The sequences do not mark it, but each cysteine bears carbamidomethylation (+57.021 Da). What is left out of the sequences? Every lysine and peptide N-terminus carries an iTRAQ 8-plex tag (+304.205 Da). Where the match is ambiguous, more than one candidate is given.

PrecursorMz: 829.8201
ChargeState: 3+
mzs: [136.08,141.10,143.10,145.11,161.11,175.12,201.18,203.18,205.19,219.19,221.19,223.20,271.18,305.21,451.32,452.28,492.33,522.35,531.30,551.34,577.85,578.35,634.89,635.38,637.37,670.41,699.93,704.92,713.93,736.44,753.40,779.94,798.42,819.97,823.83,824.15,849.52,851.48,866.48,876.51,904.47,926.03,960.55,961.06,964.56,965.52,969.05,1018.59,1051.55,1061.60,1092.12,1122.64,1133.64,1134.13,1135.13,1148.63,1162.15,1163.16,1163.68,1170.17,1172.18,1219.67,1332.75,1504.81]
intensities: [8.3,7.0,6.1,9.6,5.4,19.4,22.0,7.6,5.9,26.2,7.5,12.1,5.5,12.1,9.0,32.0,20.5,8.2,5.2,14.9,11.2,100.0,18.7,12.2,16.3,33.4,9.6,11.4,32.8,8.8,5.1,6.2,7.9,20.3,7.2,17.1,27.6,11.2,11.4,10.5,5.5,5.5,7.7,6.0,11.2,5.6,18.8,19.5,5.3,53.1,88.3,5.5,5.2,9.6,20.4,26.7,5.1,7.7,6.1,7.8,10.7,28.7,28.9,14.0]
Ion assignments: 175.12 [y1 +R], 637.37 [y5], 736.44 [y6 +V], 849.52 [y7 +L], 964.56 [y8 +D], 1061.60 [y9 +P], 531.30 [y9++], 1148.63 [y10 +S], 1219.67 [y11 +A], 1332.75 [y12 +I], 1504.81 [y14 +GD], 969.05 [y15++ +K], 1018.59 [y16++ +V], 452.28 [b1 +F], 551.34 [b2 +V], 492.33 [b3++ +K], 578.35 [b5++ +GD], 634.89 [b6++ +I], 670.41 [b7++ +A], 713.93 [b8++ +S], 819.97 [b10++ +PD], 876.51 [b11++ +L], 926.03 [b12++ +V], 271.18 [y2-NH3], 704.92 [b8-H2O++], 960.55 [b13-H2O++], 1092.12 [b15-NH3++], 823.83 [precursor-H2O+++], 824.15 [precursor-NH3+++], 136.08 [immonium Y], 305.21 [cleaved tag]
Assignment: FVKGDIASPDLVSYVLR
Reliability: confident
Alternative assignments: none
Modifications: only the fixed ones | Formula: C101[13C]14H187N27[15N]2O31 | Calculated mass: 2486.4358 Da | Explained intensity: 71% | Bonds covered: 12 of 16 | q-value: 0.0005 | Protein match: NAD(P)-binding domain-containing protein (PHATRDRAFT_47152, B7G2N7) | Measured neutral mass: 2486.438 Da | Order taken from the database: G4-D5, S13-L16

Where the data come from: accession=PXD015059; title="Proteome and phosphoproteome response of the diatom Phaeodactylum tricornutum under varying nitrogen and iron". Sample organism: Phaeodactylum tricornutum. Sample conditions: material: cells. Proteolytic enzyme: trypsin. Acquisition was done on LTQ Orbitrap Velos.